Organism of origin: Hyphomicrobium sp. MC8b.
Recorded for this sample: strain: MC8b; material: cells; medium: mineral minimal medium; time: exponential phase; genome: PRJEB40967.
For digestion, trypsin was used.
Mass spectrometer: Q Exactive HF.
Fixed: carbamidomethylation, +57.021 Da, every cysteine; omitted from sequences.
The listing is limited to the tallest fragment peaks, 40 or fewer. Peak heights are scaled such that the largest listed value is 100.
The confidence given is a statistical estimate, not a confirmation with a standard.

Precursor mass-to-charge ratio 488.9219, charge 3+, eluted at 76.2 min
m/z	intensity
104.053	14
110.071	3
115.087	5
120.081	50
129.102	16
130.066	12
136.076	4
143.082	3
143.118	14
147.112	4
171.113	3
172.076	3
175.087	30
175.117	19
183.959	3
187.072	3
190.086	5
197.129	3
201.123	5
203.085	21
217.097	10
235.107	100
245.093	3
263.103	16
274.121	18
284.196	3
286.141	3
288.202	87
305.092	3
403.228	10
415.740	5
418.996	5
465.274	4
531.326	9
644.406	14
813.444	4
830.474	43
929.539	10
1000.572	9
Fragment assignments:
235.107  a2
288.202  y2
120.081  imm F
830.474  y7
203.085  internal-MA
175.117  y1
274.121  internal-MAA
263.103  b2
104.053  imm M
143.118  internal-AV-CO
644.406  y5
403.228  y3
929.539  y8
1000.572  y9
531.326  y4
115.087  internal-AA-CO
415.740  y7++
465.274  y8++
813.444  y7-NH3
143.082  internal-AA
171.113  internal-AV
187.072  internal-GE
245.093  b2-H2O
286.141  internal-VGE
Call: DFMAAVGEIKDLR
Probability correct: 0.99
PTMs: none
Elemental formula: C64H105N17O20S
Error: -0.3 ppm
Share of listed intensity explained: 81%
Backbone bonds with an ion: 9 of 12
Source protein: DNA topoisomerase 1 (topA, A0A1I7N176)
Location: 577-589
Measured neutral mass: 1463.744 Da
Order not fixed by the main ion series: D1-F2, M3-A4, G7-E8